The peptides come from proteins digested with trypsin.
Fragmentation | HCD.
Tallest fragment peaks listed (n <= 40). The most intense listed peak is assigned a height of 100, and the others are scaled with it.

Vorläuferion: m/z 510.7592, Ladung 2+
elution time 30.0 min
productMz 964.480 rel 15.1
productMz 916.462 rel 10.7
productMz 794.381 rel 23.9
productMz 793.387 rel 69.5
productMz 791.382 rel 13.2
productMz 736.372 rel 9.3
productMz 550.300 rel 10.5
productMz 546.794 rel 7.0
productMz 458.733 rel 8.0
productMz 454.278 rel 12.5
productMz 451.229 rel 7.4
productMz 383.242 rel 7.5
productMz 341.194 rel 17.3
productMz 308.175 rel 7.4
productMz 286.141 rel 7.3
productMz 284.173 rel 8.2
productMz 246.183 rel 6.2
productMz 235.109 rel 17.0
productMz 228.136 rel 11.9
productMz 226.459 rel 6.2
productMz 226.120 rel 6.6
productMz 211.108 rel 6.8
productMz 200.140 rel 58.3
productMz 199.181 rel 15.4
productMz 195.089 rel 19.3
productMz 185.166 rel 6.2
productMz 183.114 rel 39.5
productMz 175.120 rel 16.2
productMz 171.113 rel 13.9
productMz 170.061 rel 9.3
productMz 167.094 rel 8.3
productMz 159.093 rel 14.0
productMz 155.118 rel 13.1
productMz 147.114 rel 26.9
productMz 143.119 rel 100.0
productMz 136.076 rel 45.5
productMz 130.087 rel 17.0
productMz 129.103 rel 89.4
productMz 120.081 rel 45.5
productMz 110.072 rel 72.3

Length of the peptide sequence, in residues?
9 amino acid residues.

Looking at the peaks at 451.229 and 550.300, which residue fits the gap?
Observed difference: 99.071. Matching residue: valine (V). Residue mass: 99.068.

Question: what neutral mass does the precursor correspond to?
Take the m/z, subtract 1.00728, multiply what remains by 2, and you get 1019.504 Da.

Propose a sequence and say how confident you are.
NLGGEVFER
Posterior probability: 0.98

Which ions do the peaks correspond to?
120.081: Imm-F, 175.120: y1, 200.140: a2, 211.108: b2-NH3, 228.136: b2, 286.141: int GEV, 451.229: y3, 550.300: y4, 736.372: y6, 793.387: y7

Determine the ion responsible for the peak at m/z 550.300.
m/z 550.300 represents y4, namely the last 4 residues (VFER), charge 1+.

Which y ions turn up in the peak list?
y1, y3, y4, y6 and y7.